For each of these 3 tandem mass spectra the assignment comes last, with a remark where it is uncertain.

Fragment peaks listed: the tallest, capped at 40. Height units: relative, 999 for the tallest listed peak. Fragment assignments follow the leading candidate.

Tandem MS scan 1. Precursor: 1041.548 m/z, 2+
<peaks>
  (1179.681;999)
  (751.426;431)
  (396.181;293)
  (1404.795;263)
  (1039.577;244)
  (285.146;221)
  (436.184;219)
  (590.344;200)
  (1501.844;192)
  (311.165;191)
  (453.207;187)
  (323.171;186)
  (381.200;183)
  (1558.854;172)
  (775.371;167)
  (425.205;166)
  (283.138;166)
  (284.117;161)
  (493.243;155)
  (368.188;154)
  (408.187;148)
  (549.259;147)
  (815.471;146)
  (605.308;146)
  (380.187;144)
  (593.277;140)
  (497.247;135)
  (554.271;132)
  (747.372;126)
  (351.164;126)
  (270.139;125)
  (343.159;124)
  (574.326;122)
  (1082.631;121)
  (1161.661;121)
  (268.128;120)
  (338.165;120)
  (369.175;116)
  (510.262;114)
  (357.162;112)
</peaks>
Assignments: y6 at 574.326; y9 at 815.471; y12 at 1082.631; y13 at 1179.681; y13(2+) at 590.344; y16 at 1404.795; y17 at 1501.844; y17(2+) at 751.426; y18 at 1558.854; b9 at 775.371; y13-18 at 1161.661; a9 at 747.372; internal P(ox)GP at 268.128; internal GPQ at 283.138; internal PPGA at 323.171; internal P(ox)GPQG at 453.207
ID: GAP(ox)GPQGPPGAPGPLGIAGLTGAR
Probability correct: 35%
Not ruled out: GAPGP(ox)QGPPGAPGPLGIAGLTGAR 5%
Too few site-determining ions to place the modification firmly.

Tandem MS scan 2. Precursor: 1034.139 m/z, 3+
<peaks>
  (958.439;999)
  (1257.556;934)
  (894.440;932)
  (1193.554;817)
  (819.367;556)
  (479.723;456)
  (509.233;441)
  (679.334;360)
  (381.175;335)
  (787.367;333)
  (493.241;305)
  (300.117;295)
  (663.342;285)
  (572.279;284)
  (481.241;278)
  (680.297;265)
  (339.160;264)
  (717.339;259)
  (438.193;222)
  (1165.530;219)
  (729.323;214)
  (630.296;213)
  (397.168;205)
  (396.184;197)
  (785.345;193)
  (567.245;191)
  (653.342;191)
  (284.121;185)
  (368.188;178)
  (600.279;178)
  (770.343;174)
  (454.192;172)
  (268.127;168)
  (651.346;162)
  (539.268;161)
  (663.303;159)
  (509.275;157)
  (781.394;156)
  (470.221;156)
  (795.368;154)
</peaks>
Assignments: y6 at 630.296; y7 at 717.339; y10 at 958.439; y10(2+) at 479.723; y13 at 1257.556; y17(2+) at 819.367; b8 at 679.334; y9-64 at 781.394; y10-64 at 894.440; y13-64 at 1193.554; y17-64(2+) at 787.367; a8 at 651.346; internal GP(ox)P at 268.127; internal P(ox)GP(ox) at 284.121; internal GEP(ox) at 300.117; internal P(ox)GP(ox)P at 381.175; internal P(ox)GPQ at 396.184; internal PGEP(ox) at 397.168; internal PGEP(ox)G at 454.192; internal PGAP(ox)GP at 493.241; internal P(ox)GP(ox)PGA at 509.233; internal P(ox)GPQGF at 600.279
ID: GLP(ox)GP(ox)PGAP(ox)GPQGFQGPPGEP(ox)GEP(ox)GASGPM(ox)GPR
Probability correct: 10%
Not ruled out: GLP(ox)GPP(ox)GAPGP(ox)QGFQGPPGEP(ox)GEP(ox)GASGPM(ox)GPR 10%; GLP(ox)GPPGAP(ox)GP(ox)QGFQGPPGEP(ox)GEP(ox)GASGPM(ox)GPR 10%
Too few site-determining ions to place the modification firmly.

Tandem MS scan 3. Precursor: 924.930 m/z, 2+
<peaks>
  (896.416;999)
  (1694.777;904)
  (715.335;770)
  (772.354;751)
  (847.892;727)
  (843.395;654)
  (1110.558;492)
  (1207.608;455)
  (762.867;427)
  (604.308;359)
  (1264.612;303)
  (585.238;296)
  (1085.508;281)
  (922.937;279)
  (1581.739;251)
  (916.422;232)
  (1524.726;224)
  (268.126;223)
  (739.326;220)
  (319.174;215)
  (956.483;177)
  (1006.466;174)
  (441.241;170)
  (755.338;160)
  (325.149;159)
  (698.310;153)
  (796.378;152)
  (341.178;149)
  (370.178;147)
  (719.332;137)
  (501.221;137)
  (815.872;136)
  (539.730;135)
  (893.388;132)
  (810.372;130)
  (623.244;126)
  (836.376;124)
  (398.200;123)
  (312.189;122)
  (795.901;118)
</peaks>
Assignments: y3 at 319.174; y7 at 715.335; y8 at 772.354; y9 at 843.395; y10 at 956.483; y12 at 1110.558; y13 at 1207.608; y13(2+) at 604.308; y14 at 1264.612; y16 at 1524.726; y16(2+) at 762.867; y17 at 1581.739; y18 at 1694.777; y18(2+) at 847.892; y19(2+) at 896.416; b3 at 268.126; b4 at 325.149; b6 at 585.238; b9 at 836.376; b10 at 893.388; b11 at 1006.466; y7-17 at 698.310; y8-17 at 755.338; p-17(2+) at 916.422
ID: GPP(ox)GP(ox)M(ox)GPPGLAGPP(ox)GESGR
Probability correct: 70%

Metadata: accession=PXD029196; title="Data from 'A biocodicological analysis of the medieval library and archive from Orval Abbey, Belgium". Organism(s): Bos taurus. Experimental condition: material: parchment collagen (eraser crumbs); extract: triboelectric eraser extraction of collagen. Digestion protease: trypsin. The instrument was maXis.